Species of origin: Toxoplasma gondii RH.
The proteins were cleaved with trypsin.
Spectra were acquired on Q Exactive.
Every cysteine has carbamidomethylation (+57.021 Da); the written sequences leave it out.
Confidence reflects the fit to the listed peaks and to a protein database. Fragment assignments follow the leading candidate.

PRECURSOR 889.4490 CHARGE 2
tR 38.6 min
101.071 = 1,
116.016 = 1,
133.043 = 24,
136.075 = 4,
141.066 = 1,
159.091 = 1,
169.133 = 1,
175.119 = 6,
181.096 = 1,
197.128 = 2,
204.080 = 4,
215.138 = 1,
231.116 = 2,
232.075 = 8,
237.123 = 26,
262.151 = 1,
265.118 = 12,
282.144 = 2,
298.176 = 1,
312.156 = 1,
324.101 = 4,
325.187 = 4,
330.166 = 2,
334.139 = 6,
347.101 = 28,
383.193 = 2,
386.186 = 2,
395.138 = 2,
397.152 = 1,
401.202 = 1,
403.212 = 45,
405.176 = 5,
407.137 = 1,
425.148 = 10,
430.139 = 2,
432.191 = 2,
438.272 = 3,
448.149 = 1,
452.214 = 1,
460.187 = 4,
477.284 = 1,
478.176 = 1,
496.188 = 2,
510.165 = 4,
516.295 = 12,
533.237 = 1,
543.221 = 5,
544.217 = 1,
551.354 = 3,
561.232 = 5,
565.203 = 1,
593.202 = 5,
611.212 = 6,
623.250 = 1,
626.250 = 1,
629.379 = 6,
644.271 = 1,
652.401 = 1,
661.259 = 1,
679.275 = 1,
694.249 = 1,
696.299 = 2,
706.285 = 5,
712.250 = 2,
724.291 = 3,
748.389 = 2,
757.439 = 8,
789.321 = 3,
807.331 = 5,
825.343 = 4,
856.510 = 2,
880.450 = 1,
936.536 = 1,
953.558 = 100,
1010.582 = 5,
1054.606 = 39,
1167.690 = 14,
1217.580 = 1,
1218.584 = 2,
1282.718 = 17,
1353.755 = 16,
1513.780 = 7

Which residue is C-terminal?
R, arginine.

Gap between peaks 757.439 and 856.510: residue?
A difference of 99.071 is observed; it matches valine (V), residue mass 99.068.

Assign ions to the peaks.
y1 = 175.119, y3 = 403.212, y4 = 516.295, y5 = 629.379, y6 = 757.439, y7 = 856.510, y8 = 953.558, y8 2+ = 477.284, y9 = 1054.606, y10 = 1167.690, y11 = 1282.718, y12 = 1353.755, y13 = 1513.780, b2 = 265.118, b3 = 425.148, b4 = 496.188, b5 = 611.212, b6 = 724.291, b7 = 825.343, y3-NH3 = 386.186, y8-NH3 = 936.536, y13-H2O 2+ = 748.389, b3-H2O = 407.137, b4-H2O = 478.176, b5-H2O = 593.202, b6-H2O = 706.285, b7-H2O = 807.331, a2 = 237.123, a3 = 397.152, a6 = 696.299, precursor-H2O 2+ = 880.450, int PV-CO = 169.133, int PV = 197.128, int CA-CO = 204.080, int LT = 215.138, int CA = 232.075, int TPV = 298.176, int DLT-H2O = 312.156, int YC = 324.101, int PVQ = 325.187, int DLT = 330.166, int CAD = 347.101, int YCA = 395.138, int ADLT = 401.202, int PVQL = 438.272, int CADL = 460.187, int YCAD = 510.165, int PVQLL = 551.354, Q immonium = 101.071, C(cam) immonium = 133.043, Y immonium = 136.075

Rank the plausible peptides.
TYCADLTPVQLLPMR (confidence 99%)

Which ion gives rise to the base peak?
The ion observed at m/z 953.558 is y8. It represents the last 8 residues (PVQLLPMR), charge 1+.

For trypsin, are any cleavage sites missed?
Missed sites: 0.